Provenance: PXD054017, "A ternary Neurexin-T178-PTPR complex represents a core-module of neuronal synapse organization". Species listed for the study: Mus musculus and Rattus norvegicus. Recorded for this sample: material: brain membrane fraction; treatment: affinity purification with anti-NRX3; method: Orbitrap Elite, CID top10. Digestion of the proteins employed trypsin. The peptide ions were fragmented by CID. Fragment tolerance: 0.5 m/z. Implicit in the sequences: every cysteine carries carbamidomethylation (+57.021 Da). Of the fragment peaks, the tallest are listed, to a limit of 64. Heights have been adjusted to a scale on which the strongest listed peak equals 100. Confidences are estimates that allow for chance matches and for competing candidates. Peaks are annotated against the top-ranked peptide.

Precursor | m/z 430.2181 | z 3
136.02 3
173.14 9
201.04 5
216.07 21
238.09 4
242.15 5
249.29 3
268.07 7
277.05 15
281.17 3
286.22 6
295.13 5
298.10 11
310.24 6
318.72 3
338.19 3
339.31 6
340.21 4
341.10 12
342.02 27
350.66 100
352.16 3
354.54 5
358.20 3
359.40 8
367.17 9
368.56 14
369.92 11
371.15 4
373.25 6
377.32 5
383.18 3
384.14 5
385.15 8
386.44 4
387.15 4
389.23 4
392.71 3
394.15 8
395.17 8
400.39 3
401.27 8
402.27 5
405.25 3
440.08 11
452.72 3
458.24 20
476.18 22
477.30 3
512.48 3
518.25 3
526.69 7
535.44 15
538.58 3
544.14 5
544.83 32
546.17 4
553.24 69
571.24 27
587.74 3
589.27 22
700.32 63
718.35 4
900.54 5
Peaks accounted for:
y2 +YK 310.24
y3 +G 367.17
y5 +EG 553.24
y5^2 277.05
y6 +F 700.32
y6^2 350.66
y8 +SI 900.54
y10^2 +ST 544.83
b2 +SL 201.04
b4 +ST 389.23
b5 +S 476.18
b6 +I 589.27
b6^2 295.13
b7^2 +F 368.56
b5-H2O 458.24
b6-H2O 571.24
b7-H2O 718.35
a2 173.14
immonium Y 136.02
b5 M+1 477.30
Top candidate: SLSTSIFEGGYK
Confidence in the match: very high
Modifications: none
Theoretical neutral mass: 1287.6347 Da
Intensity explained: 61%
Residues whose order the peaks leave open: S1-L2, S3-T4, E8-G9, Y11-K12